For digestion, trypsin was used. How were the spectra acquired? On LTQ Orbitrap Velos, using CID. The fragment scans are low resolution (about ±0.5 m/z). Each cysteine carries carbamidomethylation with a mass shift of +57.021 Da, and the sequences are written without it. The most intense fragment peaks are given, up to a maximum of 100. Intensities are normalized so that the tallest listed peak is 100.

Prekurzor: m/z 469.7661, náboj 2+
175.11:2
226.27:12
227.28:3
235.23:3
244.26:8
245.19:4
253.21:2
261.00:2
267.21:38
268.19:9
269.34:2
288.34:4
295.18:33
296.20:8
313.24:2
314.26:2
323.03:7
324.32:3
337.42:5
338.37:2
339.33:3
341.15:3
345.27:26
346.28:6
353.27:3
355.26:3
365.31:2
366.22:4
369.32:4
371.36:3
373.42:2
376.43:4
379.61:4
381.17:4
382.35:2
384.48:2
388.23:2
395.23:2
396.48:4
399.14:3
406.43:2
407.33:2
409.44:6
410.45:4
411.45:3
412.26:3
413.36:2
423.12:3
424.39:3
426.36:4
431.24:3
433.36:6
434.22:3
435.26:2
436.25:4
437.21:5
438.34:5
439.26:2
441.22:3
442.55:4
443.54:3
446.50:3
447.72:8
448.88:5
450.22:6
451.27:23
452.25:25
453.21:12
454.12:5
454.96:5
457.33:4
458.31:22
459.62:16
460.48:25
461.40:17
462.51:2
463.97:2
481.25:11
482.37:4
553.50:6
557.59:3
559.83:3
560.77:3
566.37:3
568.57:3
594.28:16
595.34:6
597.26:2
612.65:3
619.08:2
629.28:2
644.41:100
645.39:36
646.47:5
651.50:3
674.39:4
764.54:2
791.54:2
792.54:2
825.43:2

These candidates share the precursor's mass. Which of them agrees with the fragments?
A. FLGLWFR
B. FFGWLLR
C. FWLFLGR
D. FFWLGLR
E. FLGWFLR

Option D: FFWLGLR.

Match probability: 99%
Fragment annotation:
y1	175.11
y3	345.27
y4	458.31
y5	644.41
y6	791.54
b2	295.18
b3	481.25
b4	594.28
a2	267.21
b3 iso1	482.37
b4 iso1	595.34
y5 iso1	645.39